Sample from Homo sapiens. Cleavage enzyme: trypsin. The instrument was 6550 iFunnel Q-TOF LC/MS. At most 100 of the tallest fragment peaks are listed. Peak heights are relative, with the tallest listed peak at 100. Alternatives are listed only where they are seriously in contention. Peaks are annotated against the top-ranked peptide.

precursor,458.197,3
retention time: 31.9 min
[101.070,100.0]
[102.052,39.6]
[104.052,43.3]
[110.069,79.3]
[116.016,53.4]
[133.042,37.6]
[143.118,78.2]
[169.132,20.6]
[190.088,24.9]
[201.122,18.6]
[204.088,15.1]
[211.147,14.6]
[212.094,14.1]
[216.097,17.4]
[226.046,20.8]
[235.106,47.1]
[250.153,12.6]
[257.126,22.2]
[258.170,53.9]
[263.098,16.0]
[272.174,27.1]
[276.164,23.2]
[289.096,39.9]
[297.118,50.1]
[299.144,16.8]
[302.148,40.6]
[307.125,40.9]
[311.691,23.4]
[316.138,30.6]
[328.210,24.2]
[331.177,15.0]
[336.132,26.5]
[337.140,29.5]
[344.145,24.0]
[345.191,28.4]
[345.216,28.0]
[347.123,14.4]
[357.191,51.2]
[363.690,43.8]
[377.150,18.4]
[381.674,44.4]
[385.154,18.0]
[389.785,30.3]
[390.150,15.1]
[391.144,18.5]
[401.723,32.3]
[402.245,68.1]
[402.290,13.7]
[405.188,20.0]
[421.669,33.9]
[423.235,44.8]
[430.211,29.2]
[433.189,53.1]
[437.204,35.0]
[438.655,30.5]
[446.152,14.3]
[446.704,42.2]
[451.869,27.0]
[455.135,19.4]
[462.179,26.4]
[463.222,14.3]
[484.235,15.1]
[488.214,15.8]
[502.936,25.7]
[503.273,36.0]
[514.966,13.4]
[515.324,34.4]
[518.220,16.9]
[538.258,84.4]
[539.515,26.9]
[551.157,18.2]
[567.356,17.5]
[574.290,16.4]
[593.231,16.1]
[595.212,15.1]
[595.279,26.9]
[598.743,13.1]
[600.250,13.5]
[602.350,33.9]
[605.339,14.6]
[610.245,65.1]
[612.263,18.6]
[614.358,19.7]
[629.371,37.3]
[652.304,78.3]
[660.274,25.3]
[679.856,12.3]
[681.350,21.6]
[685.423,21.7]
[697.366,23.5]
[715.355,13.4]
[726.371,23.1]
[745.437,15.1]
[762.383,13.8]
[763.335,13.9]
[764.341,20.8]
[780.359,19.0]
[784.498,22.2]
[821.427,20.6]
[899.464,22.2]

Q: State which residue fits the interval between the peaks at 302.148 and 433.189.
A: The interval measures 131.041 and matches methionine (M), residue mass 131.040.

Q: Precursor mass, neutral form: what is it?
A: 1371.569 Da = 3 × (m/z − 1.00728).

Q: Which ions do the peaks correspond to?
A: 101.070 [imm. Q], 104.052 [imm. M], 133.042 [imm. C(cam)], 276.164 [y2], 302.148 [b3], 381.674 [y7-H2O++], 423.235 [y3], 433.189 [b4], 462.179 [y8-NH3++], 538.258 [y4], 595.279 [y5], 652.304 [y6], 763.335 [y7-NH3], 780.359 [y7]

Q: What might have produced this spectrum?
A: PGFMC(+57.02)QGGDFTR
Assignment confidence: 0.99

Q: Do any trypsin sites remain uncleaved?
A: No.

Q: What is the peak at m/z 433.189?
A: The annotation at m/z 433.189 is b4, which stands for the first 4 residues (PGFM), charge 1+.

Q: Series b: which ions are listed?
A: b3 and b4.

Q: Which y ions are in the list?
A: y2, y3, y4, y5, y6 and y7.